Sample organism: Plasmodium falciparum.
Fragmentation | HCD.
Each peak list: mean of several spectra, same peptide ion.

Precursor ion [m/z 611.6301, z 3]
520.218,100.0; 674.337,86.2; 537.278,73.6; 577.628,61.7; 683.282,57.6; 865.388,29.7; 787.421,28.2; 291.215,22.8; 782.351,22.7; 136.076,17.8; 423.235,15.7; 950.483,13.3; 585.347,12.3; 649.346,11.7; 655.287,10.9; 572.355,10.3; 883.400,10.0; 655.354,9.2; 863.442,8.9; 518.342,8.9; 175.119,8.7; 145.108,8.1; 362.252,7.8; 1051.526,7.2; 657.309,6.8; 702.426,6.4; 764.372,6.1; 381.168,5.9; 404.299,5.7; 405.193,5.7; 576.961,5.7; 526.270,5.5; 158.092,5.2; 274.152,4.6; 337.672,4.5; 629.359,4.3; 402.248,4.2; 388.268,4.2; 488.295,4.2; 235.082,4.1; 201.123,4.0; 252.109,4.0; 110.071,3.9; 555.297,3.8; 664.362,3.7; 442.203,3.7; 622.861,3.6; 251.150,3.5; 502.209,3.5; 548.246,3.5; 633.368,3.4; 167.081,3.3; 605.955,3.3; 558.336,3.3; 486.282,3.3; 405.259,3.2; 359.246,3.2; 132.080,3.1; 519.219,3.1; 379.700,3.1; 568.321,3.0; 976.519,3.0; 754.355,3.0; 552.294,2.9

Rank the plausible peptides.
(+144.10)-EMDYVTYLHNFTR
Confidence in the match: 99%
Other candidates: none

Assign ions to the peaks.
y_1 +R 175.119
y_3 +FT 423.235
y_4 +N 537.278
y_5 +H 674.337
y_5^2 337.672
y_6 +L 787.421
y_7 +Y 950.483
y_8 +T 1051.526
y_8^2 526.270
b_1 +(+144.10)-E 274.152
b_2 +M 405.193
b_3 +D 520.218
b_4 +Y 683.282
b_5 +V 782.351
b_6 +T 883.400
y_1-NH3 158.092
y_5-NH3 657.309
b_3-H2O 502.209
b_6-H2O 865.388
a_4 655.287
a_5 754.355
precursor-NH3^3 605.955
internal-VT 201.123
internal-LH 251.150
internal-HN 252.109
imm(H) 110.071
imm(Y) 136.076
cleaved tag 145.108

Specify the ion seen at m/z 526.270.
For m/z 526.270, the assignment is y_8^2: the last 8 residues (TYLHNFTR), charge 2+.

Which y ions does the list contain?
y1, y3, y4, y5, y6, y7 and y8.

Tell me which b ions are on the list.
b1, b2, b3, b4, b5 and b6.